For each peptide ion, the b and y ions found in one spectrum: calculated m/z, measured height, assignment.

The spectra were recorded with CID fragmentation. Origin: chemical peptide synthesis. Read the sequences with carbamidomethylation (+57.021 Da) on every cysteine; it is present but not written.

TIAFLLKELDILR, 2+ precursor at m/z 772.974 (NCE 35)
215.139 0.01 <b2>
286.176 0.09 <b3>
288.203 0.03 <y2>
379.724 0.01 <y6^2>
394.257 0.01 <b7^2>
401.287 0.46 <y3>
433.245 0.09 <b4>
443.771 0.03 <y7^2>
500.314 0.07 <y8^2>
515.321 0.01 <b9^2>
516.314 0.17 <y4>
546.329 0.09 <b5>
556.856 0.07 <y9^2>
629.376 0.29 <b11^2>
629.398 0.29 <y5>
630.390 0.25 <y10^2>
659.413 0.06 <b6>
685.918 0.01 <b12^2>
722.450 0.05 <y12^2>
758.441 0.81 <y6>
787.508 0.02 <b7>
886.536 1.00 <y7>
916.550 0.14 <b8>
999.620 0.82 <y8>
1029.634 0.08 <b9>
1112.704 0.37 <y9>
1144.661 0.38 <b10>
1257.745 0.03 <b11>
1259.772 0.11 <y10>
1330.809 0.17 <y11>
1370.829 0.04 <b12>
1443.893 0.01 <y12>

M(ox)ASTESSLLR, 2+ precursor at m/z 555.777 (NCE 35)
175.119 0.07 <y1>
219.080 0.55 <b2>
288.179 0.27 <y5^2>
288.203 0.27 <y2>
306.112 0.13 <b3>
352.701 0.01 <y6^2>
401.287 0.11 <y3>
403.224 0.01 <y7^2>
407.159 0.07 <b4>
446.740 0.04 <y8^2>
482.259 0.02 <y9^2>
488.319 0.18 <y4>
536.202 0.16 <b5>
575.351 0.53 <y5>
623.234 0.05 <b6>
704.394 0.36 <y6>
710.266 0.01 <b7>
805.441 0.77 <y7>
823.350 0.06 <b8>
892.473 1.00 <y8>
936.434 0.07 <b9>
963.511 0.09 <y9>

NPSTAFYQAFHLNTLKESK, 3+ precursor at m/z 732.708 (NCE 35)
212.103 0.02 <b2>
234.145 0.06 <y2>
246.145 0.01 <y4^2>
299.135 0.02 <b3>
353.211 0.01 <y6^2>
363.187 0.02 <y3>
400.183 0.01 <b4>
410.232 0.01 <y7^2>
471.220 0.03 <b5>
491.282 0.03 <y4>
535.304 0.04 <y9^2>
604.366 0.03 <y5>
608.838 0.06 <y10^2>
618.288 0.02 <b6>
632.791 0.03 <b11^2>
644.356 0.07 <y11^2>
689.333 0.08 <b12^2>
705.414 0.04 <y6>
708.386 0.26 <y12^2>
746.354 0.01 <b13^2>
781.352 0.04 <b7>
789.917 0.48 <y13^2>
819.457 0.03 <y7>
853.420 0.01 <b15^2>
863.452 0.88 <y14^2>
898.970 0.68 <y15^2>
909.410 0.01 <b8>
917.468 0.01 <b16^2>
932.541 0.03 <y8>
949.494 1.00 <y16^2>
980.447 0.01 <b9>
993.010 0.58 <y17^2>
1041.536 0.05 <y18^2>
1069.600 0.01 <y9>
1127.516 0.01 <b10>
1216.668 0.01 <y10>
1264.575 0.01 <b11>
1287.706 0.01 <y11>

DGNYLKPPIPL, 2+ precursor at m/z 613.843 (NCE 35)
229.155 0.50 <y2>
287.099 0.05 <b3>
342.239 0.01 <y3>
346.174 0.01 <b6^2>
389.265 0.01 <y7^2>
439.292 0.01 <y4>
443.227 0.01 <b8^2>
450.162 0.18 <b4>
527.818 0.05 <y9^2>
536.344 0.24 <y5>
548.295 0.10 <b10^2>
556.329 0.04 <y10^2>
563.246 0.21 <b5>
664.439 0.38 <y6>
691.341 0.10 <b6>
777.523 0.40 <y7>
788.394 0.02 <b7>
885.446 0.01 <b8>
940.587 0.05 <y8>
998.531 1.00 <b9>
1054.630 0.01 <y9>
1095.583 0.02 <b10>

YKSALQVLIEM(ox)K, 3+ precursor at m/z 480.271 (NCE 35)
147.113 0.01 <y1>
212.099 0.01 <y3^2>
268.641 0.07 <y4^2>
282.163 0.02 <b5^2>
292.166 0.08 <b2>
294.148 0.06 <y2>
325.183 0.28 <y5^2>
346.192 0.40 <b6^2>
374.717 0.20 <y6^2>
395.727 0.58 <b7^2>
423.191 0.27 <y3>
438.747 0.38 <y7^2>
450.235 0.01 <b4>
452.269 0.59 <b8^2>
495.289 0.04 <y8^2>
508.811 0.10 <b9^2>
536.275 1.00 <y4>
563.319 0.10 <b5>
573.332 0.05 <b10^2>
574.323 0.04 <y10^2>
638.371 0.02 <y11^2>
646.850 0.05 <b11^2>
649.359 0.57 <y5>
691.377 0.22 <b6>
748.427 0.32 <y6>
790.446 0.26 <b7>
876.486 0.01 <y7>
903.530 0.04 <b8>
1016.614 0.01 <b9>
1147.639 0.01 <y10>

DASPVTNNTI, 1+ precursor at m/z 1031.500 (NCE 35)
347.193 0.01 <y3>
371.156 0.01 <b4>
461.235 0.02 <y4>
470.225 0.03 <b5>
562.283 0.32 <y5>
571.272 0.06 <b6>
661.352 0.01 <y6>
685.315 0.09 <b7>
758.404 1.00 <y7>
799.358 0.15 <b8>
845.436 0.40 <y8>
900.406 0.44 <b9>
916.473 0.01 <y9>

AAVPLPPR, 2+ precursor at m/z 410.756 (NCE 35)
143.081 0.02 <b2>
175.119 0.01 <y1>
241.658 0.01 <y4^2>
242.150 0.27 <b3>
272.172 0.01 <y2>
290.184 1.00 <y5^2>
339.203 0.01 <b4>
339.719 0.23 <y6^2>
369.224 0.09 <y3>
375.237 0.01 <y7^2>
452.287 0.03 <b5>
482.309 0.01 <y4>
549.340 0.01 <b6>
579.361 0.82 <y5>
646.392 0.01 <b7>
678.430 0.01 <y6>

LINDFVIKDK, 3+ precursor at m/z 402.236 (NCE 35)
131.574 0.01 <y2^2>
147.113 0.01 <y1>
195.621 0.01 <y3^2>
227.175 0.08 <b2>
252.163 0.01 <y4^2>
262.140 0.01 <y2>
301.697 0.01 <y5^2>
341.218 0.01 <b3>
375.231 0.03 <y6^2>
390.235 0.04 <y3>
432.745 0.01 <y7^2>
456.245 0.01 <b4>
472.284 0.01 <b8^2>
489.766 1.00 <y8^2>
503.319 0.02 <y4>
529.798 0.01 <b9^2>
546.308 0.09 <y9^2>
602.387 0.01 <y5>
603.314 0.01 <b5>
702.382 0.01 <b6>
749.456 0.01 <y6>
815.466 0.01 <b7>
864.483 0.01 <y7>
978.525 0.01 <y8>